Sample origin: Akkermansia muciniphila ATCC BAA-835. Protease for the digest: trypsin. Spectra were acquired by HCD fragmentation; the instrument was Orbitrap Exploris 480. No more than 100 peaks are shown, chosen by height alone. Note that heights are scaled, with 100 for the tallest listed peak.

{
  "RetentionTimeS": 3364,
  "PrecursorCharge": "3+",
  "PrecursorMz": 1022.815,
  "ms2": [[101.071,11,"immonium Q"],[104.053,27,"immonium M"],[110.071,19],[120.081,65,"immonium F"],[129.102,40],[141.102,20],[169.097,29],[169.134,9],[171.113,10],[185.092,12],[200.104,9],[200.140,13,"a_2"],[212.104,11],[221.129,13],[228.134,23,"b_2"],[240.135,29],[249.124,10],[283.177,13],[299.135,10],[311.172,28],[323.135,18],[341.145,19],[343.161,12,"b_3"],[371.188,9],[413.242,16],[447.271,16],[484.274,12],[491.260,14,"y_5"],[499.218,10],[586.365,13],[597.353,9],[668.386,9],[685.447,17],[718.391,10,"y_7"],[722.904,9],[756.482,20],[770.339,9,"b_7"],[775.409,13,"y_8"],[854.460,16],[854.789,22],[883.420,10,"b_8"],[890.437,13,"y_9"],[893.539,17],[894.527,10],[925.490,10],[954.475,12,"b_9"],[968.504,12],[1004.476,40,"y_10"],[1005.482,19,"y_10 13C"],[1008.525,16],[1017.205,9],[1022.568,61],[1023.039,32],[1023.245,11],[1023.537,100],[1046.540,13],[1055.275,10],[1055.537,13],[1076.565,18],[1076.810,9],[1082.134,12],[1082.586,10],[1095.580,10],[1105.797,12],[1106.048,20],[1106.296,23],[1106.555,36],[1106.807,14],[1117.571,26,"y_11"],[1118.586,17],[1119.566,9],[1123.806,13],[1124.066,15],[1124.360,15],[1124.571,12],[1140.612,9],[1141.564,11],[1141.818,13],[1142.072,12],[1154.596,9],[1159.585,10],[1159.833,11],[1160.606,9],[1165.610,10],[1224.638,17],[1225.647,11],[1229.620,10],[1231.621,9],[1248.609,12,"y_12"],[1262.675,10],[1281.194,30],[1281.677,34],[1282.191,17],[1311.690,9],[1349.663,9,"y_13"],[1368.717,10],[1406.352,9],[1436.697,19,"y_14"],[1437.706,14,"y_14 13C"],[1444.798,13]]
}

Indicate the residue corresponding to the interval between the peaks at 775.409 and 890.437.
gap=115.028; residue=aspartate (D); residue mass=115.027

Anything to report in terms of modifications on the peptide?
No, nothing to report.

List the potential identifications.
NLDPDSQLAQFMNGVSTMINDGNLSGATR
Match probability: 99%
Lower-ranked matches: none in contention

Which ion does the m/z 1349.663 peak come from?
The peak at m/z 1349.663 is the ion y_13, which here means the last 13 residues (TMINDGNLSGATR), charge 1+.